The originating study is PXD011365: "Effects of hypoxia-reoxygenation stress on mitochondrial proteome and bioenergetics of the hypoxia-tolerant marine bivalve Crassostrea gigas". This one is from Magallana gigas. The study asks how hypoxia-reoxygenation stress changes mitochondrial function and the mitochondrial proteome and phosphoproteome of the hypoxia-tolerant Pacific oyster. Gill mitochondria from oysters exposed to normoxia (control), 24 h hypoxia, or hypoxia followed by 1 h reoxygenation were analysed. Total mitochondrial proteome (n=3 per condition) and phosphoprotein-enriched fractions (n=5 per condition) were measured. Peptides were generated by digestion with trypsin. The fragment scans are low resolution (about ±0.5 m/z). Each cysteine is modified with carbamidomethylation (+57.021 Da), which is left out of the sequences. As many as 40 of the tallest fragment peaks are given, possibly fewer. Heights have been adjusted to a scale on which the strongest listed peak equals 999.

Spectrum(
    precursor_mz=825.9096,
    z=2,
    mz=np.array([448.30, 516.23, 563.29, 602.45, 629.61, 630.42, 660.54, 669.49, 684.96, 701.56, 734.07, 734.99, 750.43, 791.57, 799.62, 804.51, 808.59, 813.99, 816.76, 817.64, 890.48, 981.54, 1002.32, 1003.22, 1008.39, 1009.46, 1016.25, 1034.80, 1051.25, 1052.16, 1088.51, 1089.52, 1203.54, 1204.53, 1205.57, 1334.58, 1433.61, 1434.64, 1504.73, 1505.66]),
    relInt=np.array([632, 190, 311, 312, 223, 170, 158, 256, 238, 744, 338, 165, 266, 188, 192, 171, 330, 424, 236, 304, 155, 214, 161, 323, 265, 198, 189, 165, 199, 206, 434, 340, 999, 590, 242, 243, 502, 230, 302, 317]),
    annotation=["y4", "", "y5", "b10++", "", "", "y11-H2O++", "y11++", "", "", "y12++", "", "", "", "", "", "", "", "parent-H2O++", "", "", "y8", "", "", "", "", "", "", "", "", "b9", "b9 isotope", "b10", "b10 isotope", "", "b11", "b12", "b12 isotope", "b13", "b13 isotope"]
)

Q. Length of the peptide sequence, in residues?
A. It has 14 residues.

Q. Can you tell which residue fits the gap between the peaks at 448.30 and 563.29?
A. A residue mass of 115.03, that of aspartate (D), matches the observed gap of 114.99.

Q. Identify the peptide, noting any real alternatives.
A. LAEQVERFDDMVAK
Assignment confidence: 0.99
Lower-ranked matches: -